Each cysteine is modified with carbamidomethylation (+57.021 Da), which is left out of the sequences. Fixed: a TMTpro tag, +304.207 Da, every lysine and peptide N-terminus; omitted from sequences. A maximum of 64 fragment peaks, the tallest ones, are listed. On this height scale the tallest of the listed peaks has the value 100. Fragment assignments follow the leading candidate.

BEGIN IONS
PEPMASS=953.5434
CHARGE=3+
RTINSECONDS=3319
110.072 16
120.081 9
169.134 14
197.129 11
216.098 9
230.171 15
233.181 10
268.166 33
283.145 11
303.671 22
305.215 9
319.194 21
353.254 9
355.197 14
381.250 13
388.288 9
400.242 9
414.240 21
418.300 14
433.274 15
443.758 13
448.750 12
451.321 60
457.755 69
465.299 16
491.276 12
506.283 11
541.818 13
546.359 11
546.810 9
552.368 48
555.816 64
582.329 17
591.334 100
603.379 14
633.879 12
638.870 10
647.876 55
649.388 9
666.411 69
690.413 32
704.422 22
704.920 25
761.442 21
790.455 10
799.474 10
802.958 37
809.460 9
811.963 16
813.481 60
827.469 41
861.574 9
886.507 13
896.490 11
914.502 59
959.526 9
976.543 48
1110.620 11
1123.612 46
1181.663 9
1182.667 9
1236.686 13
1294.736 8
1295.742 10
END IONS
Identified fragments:
451.321  y1
552.368  y2
666.411  y3
813.481  y4
976.543  y5
1123.612  y6
1236.686  y7
433.274  b1
546.359  b2
603.379  b3
690.413  b4
827.469  b5
414.240  b5^2+
914.502  b6
457.755  b6^2+
506.283  b7^2+
1110.620  b8
555.816  b8^2+
1181.663  b9
591.334  b9^2+
1294.736  b10
647.876  b10^2+
704.422  b11^2+
761.442  b12^2+
811.963  b13^2+
649.388  y3-17
959.526  y5-17
809.460  b5-18
896.490  b6-18
448.750  b6-18^2+
546.810  b8-18^2+
582.329  b9-18^2+
638.870  b10-18^2+
802.958  b13-18^2+
799.474  a5
886.507  a6
169.134  PV-28 internal
197.129  PV internal
216.098  NT internal
268.166  PVA internal
355.197  SPVA internal
381.250  PVAL internal
110.072  imm H
120.081  imm F
305.215  tag ion
704.920  b11^2+ isotope
1182.667  b9 isotope
1295.742  b10 isotope
Call: QLGSHSPVALLNTLFYFNTK (0.99)
Modified residues: only the fixed ones
Chemical formula: C121[13C]14H210N28[15N]4O35
Theoretical neutral mass: 2857.5987 Da
Cleavages seen: 19 of 19
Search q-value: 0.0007
Protein match: Zinc finger MYM-type protein 2 (ZMYM2, Q9UBW7)

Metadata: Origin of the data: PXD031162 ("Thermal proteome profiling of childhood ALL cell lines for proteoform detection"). Origin (species): Homo sapiens. The sample: material: cells; health: childhood B cell precursor acute lymphoblastic leukemia; extract: soluble protein after heat treatment; fraction: 56. The sample was digested using trypsin. These are HCD spectra acquired on Q Exactive HF.